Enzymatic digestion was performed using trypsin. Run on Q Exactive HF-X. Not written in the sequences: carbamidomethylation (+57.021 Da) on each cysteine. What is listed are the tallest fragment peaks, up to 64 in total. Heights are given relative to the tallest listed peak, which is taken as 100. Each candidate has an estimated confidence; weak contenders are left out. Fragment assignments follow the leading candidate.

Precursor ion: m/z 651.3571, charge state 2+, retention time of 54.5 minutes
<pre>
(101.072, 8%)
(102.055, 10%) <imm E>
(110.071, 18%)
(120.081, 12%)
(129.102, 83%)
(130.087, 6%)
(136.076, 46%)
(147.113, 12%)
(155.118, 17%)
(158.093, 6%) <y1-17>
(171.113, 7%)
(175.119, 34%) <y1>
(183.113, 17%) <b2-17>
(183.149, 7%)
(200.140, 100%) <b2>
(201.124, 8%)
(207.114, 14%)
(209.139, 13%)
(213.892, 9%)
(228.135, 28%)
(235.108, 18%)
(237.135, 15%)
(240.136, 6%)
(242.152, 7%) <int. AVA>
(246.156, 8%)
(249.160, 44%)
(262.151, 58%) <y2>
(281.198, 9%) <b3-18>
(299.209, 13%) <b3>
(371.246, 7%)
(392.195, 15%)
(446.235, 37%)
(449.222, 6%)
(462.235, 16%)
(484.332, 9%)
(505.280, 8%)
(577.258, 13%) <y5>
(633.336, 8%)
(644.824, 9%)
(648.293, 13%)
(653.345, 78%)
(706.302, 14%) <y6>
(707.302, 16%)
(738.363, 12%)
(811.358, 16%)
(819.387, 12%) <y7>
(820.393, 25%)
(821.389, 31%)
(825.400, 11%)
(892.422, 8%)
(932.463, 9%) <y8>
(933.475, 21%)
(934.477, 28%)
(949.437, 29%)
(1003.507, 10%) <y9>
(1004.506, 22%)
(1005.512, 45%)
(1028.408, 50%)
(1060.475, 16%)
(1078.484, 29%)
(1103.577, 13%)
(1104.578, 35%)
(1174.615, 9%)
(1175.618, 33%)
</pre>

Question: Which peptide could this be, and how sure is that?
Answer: KAVALIEEADSR
ID confidence: near certain, 99%

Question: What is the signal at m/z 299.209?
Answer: mz=299.209; ion=b3; description=the first 3 residues (KAV), charge 1+

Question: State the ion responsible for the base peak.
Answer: The peak at m/z 200.140 is the ion b2, which here means the first 2 residues (KA), charge 1+.

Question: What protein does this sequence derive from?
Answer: Paramyosin (DPMN_112278, A0A9D4QQI0, Dreissena polymorpha), residues 821 to 832.

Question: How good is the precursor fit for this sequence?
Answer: The calculated m/z comes out at 651.3566, for an error of +0.7 ppm.